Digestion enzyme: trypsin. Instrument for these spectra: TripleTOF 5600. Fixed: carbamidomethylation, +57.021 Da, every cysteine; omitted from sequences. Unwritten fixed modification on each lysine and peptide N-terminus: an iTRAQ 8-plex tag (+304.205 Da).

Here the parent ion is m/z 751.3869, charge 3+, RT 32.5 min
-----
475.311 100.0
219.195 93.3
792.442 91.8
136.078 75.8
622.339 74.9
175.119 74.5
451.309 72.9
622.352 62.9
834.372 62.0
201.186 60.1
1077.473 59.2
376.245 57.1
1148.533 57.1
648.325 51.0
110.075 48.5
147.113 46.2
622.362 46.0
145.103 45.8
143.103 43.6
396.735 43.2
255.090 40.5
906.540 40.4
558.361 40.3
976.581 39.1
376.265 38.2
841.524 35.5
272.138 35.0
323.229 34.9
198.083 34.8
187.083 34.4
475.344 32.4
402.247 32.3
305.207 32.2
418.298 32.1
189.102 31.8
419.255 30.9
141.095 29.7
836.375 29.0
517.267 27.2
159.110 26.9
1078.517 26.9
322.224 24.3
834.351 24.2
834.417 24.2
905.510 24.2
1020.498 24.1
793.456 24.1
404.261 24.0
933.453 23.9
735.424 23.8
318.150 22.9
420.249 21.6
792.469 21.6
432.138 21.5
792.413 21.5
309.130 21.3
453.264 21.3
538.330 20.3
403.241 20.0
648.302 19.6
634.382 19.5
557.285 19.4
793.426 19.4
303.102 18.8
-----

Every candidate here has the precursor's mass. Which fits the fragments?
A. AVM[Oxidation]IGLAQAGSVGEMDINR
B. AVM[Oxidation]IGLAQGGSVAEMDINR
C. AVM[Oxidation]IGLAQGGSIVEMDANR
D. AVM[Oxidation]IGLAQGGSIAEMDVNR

Result: A, AVM[Oxidation]IGLAQAGSVGEMDINR. The b and y ions that match come to 14 for A, 11 for B, 9 for C and 9 for D.

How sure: 0.99
Peak assignments:
ion	m/z
y_1	175.119
y_2-NH3	272.138
b_1	376.245
y_3	402.247
b_2	475.311
y_4	517.267
b_3	622.352
y_5	648.302
b_4	735.424
b_5	792.469
y_7	834.372
y_8	933.453
b_7	976.581
y_9	1020.498
y_11	1148.533